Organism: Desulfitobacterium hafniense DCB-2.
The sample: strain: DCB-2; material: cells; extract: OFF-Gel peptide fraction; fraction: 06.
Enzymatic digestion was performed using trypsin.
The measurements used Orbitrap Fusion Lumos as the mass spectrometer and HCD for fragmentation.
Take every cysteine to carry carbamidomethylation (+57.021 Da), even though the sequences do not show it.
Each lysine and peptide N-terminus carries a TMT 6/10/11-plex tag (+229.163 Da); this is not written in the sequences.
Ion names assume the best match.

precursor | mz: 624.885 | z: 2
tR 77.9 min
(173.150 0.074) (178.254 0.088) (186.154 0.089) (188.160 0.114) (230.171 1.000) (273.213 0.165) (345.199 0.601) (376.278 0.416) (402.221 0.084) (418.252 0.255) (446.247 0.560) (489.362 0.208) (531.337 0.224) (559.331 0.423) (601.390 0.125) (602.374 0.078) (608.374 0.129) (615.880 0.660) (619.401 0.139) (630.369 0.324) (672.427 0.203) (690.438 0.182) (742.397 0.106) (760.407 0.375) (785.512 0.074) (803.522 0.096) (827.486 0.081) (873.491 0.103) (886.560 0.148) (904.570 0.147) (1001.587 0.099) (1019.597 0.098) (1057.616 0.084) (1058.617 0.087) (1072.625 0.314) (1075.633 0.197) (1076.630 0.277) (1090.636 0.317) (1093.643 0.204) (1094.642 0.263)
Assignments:
m/z 376.28: y1
m/z 489.36: y2
m/z 690.44: y4
m/z 803.52: y5
m/z 904.57: y6
m/z 345.20: b1
m/z 446.25: b2
m/z 559.33: b3
m/z 760.41: b5
m/z 873.49: b6
m/z 672.43: y4-H2O
m/z 785.51: y5-H2O
m/z 886.56: y6-H2O
m/z 742.40: b5-H2O
m/z 418.25: a2
m/z 531.34: a3
m/z 615.88: p-H2O(2+)
m/z 230.17: tag ion
Rank 1: DTISNLK (40%) / TDISNLK (30%) / another sequence or form (30%)
Neutral mass: 1247.755 Da